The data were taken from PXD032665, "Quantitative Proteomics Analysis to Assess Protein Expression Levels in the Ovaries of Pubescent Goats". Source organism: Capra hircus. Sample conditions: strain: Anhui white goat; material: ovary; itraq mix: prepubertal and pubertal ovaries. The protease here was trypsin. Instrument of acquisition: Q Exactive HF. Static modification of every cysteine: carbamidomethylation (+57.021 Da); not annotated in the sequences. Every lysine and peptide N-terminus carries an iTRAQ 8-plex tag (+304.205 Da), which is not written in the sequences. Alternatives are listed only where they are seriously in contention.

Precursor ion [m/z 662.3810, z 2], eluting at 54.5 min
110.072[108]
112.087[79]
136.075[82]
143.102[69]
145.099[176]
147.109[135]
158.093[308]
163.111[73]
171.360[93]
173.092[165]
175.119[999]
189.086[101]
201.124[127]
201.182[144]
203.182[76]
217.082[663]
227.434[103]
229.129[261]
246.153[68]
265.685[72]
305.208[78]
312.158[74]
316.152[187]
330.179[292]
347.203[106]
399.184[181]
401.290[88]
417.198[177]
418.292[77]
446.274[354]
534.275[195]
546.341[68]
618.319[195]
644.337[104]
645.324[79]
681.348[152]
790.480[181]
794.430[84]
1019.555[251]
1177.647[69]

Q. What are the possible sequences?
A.
1) NDFLELLR: 0.95

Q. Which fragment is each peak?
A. 112.087 [R-NH3 immonium]; 158.093 [y1-NH3]; 175.119 [y1]; 401.290 [y3]; 534.275 [b2]; 681.348 [b3]; 790.480 [y6]; 794.430 [b4]

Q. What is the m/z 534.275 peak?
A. m/z 534.275 represents b2, namely the first 2 residues (ND), charge 1+.

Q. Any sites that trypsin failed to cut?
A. There are none.